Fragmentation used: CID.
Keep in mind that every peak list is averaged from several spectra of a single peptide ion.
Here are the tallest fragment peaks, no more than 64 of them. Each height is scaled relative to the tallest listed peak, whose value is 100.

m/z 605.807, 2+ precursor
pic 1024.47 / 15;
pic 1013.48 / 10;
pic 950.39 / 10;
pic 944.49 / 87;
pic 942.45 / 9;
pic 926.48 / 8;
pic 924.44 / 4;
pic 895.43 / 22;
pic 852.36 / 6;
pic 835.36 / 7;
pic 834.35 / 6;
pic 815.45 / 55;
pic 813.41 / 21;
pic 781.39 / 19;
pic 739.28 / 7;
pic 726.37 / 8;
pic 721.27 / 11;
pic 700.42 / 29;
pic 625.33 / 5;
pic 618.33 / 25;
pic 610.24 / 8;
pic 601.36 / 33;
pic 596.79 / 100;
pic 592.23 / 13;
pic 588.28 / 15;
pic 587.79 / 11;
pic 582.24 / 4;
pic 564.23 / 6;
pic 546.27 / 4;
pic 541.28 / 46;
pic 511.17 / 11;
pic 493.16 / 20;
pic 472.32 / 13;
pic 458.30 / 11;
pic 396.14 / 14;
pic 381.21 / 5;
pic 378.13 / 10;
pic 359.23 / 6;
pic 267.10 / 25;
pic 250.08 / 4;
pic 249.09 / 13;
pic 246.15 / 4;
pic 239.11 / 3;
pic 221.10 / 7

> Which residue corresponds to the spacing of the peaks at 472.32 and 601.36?
The residue matching the gap of 129.04 is glutamate (E), residue mass 129.04.

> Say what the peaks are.
- 246.15: y2+
- 359.23: y3+
- 472.32: y4+
- 601.36: y5+
- 700.42: y6+
- 815.45: y7+
- 944.49: y8+
- 541.28: y9++
- 267.10: b2+
- 396.14: b3+
- 511.17: b4+
- 610.24: b5+
- 739.28: b6+
- 852.36: b7+
- 926.48: y8-H2O+
- 249.09: b2-H2O+
- 378.13: b3-H2O+
- 493.16: b4-H2O+
- 592.23: b5-H2O+
- 721.27: b6-H2O+
- 834.35: b7-H2O+
- 239.11: a2+
- 582.24: a5+
- 596.79: precursor-H2O++
- 835.36: b7-H2O+ isotope

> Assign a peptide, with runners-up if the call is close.
EHEDVELLAR
Reliability: 99%

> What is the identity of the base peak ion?
That peak, m/z 596.79, is precursor-H2O++: the whole peptide after loss of water.